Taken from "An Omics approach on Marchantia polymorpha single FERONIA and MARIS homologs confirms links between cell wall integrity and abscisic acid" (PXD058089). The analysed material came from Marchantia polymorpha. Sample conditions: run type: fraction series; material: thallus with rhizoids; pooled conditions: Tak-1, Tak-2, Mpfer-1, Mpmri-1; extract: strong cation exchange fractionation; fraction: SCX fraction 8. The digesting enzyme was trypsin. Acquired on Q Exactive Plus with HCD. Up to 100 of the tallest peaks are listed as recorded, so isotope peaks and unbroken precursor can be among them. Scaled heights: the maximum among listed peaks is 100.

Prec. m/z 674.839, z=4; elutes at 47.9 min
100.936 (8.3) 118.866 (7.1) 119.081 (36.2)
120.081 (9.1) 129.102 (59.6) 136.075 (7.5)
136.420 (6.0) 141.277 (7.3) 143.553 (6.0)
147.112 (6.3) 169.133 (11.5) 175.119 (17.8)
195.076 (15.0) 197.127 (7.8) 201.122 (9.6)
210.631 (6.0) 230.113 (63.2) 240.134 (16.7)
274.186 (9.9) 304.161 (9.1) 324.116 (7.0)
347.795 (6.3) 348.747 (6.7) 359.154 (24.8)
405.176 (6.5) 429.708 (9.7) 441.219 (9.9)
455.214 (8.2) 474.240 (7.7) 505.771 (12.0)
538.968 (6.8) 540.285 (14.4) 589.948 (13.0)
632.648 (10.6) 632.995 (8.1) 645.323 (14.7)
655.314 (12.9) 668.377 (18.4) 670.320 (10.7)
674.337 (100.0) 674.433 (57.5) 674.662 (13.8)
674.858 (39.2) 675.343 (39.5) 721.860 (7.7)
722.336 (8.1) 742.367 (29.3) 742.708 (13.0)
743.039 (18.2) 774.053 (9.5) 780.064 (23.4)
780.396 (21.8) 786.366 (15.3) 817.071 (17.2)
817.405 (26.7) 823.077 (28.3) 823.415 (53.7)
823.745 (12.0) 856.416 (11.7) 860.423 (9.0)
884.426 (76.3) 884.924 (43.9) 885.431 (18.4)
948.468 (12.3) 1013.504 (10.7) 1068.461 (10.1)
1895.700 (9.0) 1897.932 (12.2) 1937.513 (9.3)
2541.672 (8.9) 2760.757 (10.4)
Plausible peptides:
#1 TQELTVEKPVESTEDDQVKVHER: 99%
Molecular formula: C113H186N32O44; Monoisotopic mass: 2695.3301 Da; Explained intensity: 44%; Species: Marchantia polymorpha; Measured neutral mass: 2695.327 Da; Residues whose order the peaks leave open: T1-Q2, T5-E7, P9-V10, E11-T13, E14-D15, D16-V18
Peak labels: y15^2+ at 884.426, b2 at 230.113, y21^3+ M+1 at 823.415, y15^2+ M+1 at 884.924, y19^3+ at 742.367, y21^3+ at 823.077, b3 at 359.154, y20^3+ at 780.064, y20^3+ M+1 at 780.396, y5 at 668.377, y15^2+ M+2 at 885.431, y1 at 175.119, y13^2+ at 786.366, y4 at 540.285, y15^3+ at 589.948, y16^2+ at 948.468, y21^3+ M+2 at 823.745, y8^2+ at 505.771, int. PV-CO at 169.133, y16^3+ at 632.648, y3 at 441.219, int. TV at 201.122, y2 at 304.161, b4-NH3 at 455.214, int. PV at 197.127, b13^2+ at 721.860